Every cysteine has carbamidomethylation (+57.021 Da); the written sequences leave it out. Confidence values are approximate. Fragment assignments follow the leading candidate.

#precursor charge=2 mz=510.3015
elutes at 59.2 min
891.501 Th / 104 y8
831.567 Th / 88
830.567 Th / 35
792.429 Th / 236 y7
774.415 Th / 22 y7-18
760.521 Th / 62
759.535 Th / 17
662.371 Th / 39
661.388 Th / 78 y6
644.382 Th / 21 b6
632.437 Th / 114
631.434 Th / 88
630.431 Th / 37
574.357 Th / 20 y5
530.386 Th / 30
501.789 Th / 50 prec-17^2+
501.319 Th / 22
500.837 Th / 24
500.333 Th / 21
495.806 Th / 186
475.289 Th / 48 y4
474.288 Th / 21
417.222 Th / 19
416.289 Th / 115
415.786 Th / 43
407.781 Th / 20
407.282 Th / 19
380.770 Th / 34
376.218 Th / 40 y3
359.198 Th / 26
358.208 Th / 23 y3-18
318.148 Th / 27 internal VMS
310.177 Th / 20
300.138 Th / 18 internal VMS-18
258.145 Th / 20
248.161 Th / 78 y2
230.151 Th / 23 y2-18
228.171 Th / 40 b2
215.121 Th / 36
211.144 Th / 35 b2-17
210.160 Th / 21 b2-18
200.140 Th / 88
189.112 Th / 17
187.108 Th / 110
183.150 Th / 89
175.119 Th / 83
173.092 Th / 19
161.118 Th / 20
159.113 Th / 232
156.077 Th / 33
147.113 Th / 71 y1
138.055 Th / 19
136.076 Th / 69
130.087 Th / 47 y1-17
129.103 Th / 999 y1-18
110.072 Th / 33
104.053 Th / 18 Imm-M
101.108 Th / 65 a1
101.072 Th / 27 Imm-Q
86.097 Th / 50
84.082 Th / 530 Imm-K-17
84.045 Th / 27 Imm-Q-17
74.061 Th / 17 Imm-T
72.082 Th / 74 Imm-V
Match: KVMSVVQTK
P(correct): 99%
Other candidates: nothing close
Modified residues: none; Calculated mass: 1018.5845 Da; Precursor error: +3.9 ppm; Explained intensity: 58%; Cleavages seen: 8 of 8; Taxon: Homo sapiens

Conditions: The sample is from Homo sapiens. Conditions of this sample: material: glioblastoma cell line cells. Fragmentation was done with HCD.